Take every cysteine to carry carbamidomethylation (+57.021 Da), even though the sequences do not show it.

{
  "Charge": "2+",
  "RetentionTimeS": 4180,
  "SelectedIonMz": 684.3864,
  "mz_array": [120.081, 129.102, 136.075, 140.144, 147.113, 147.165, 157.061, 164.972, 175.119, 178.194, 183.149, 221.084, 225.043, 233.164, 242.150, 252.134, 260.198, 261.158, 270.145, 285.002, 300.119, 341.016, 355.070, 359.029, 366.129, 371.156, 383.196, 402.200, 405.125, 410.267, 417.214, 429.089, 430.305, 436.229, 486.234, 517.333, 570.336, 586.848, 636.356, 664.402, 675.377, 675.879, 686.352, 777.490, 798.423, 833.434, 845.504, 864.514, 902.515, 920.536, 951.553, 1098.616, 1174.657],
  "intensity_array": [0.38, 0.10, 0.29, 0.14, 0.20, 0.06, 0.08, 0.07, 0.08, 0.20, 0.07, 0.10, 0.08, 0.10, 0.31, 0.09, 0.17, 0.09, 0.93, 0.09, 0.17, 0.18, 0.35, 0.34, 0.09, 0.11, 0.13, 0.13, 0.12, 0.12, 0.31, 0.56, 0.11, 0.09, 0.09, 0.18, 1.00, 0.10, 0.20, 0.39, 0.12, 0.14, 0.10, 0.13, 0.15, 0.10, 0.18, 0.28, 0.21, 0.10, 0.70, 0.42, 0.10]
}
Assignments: 270.145 is b2 | 951.553 is y9 | 1098.616 is y10 | 664.402 is y6 | 120.081 is imm F | 242.150 is a2 | 417.214 is b3 | 864.514 is y8 | 147.113 is y1 | 517.333 is y5 | 260.198 is y2 | 675.879 is precursor-NH3^2 | 777.490 is y7 | 675.377 is precursor-H2O^2 | 430.305 is y4 | 233.164 is internal LF-CO | 129.102 is y1-H2O | 686.352 is b6-H2O | 486.234 is b4-H2O | 252.134 is b2-H2O | 261.158 is internal LF | 157.061 is b1
Plausible peptides:
1. (+27.99)-QLFSSLFSGILK (prob. 0.90)
Modifications: formylation on the N-terminus | Elemental formula: C65H102N14O18 | Mass error: +6.3 ppm | Explained intensity: 49% | Backbone bonds with an ion: 10 of 11

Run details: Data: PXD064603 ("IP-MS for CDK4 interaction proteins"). The biological source of the sample is Homo sapiens. Sample conditions: strain: HEK-293T; material: cells; genotype: Flag-CDK4 overexpression; treatment: anti-Flag immunoprecipitation; time: 48 h after transfection; extract: Flag M2-agarose pull-down, SDS-PAGE. The digesting enzyme was trypsin. Spectra were acquired by HCD fragmentation; the instrument was Orbitrap Fusion Lumos.